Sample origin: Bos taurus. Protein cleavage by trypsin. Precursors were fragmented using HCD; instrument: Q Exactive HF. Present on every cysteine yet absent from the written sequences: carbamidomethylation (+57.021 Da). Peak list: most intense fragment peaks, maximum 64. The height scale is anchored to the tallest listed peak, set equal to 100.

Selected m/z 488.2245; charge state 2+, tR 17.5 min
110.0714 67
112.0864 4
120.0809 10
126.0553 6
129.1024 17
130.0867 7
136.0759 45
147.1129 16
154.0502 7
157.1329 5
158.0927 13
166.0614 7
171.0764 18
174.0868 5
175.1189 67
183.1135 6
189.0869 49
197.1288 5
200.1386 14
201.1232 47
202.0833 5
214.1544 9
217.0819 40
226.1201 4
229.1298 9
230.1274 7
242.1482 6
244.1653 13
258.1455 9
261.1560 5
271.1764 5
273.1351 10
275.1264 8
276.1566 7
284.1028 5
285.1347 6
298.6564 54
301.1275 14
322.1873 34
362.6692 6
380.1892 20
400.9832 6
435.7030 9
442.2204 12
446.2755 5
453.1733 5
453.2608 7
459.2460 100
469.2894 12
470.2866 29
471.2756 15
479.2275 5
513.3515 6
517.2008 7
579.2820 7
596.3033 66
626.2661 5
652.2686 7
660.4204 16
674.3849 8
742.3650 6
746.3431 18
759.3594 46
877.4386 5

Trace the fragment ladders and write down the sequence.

Neutral mass 974.434 Da (precursor m/z 488.2245, 2+).

Take water plus a proton (19.018) as the start and read the y series from the C-terminus:
y1 175.1189: +156.1011 = R
y2 322.1873: +147.0684 = F
y3 459.2460: +137.0587 = H
y4 596.3033: +137.0573 = H
Mass difference, last y ion to MH+: 379.14 = a gap, left open

b fragments, read from the N-terminus, starting with one proton (1.007):
b2 217.0819: +216.0746 = a gap that may be D + T, or E + S (this step gives no order)
b4 517.2008: +300.1189 = a gap that may be H + Y, or N + W (this step gives no order)
Gap from the last b ion to MH+ - H2O: 440.23 = a gap, left open

b 217.0819 plus y 596.3033 differs from the neutral mass plus two protons by 163.06 = Y

What the steps support is <gap 216.0746>YHHFR; they leave the rest open.

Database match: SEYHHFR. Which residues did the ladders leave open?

SE weighs 216.075, for the gap of 216.0746.
Total: 974.436 Da calculated, 974.434 Da from the precursor.

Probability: 98%
Fragment ions: [(110.0714, "immonium H"), (112.0864, "immonium R-NH3"), (120.0809, "immonium F"), (136.0759, "immonium Y"), (158.0927, "y1-NH3"), (175.1189, "y1"), (189.0869, "a2"), (217.0819, "b2"), (273.1351, "internal YH-CO"), (275.1264, "internal HH"), (285.1347, "internal HF"), (298.6564, "y4^2"), (301.1275, "internal YH"), (322.1873, "y2"), (380.1892, "y5^2"), (435.7030, "y6-H2O^2"), (442.2204, "y3-NH3"), (459.2460, "y3"), (517.2008, "b4"), (579.2820, "y4-NH3"), (596.3033, "y4")]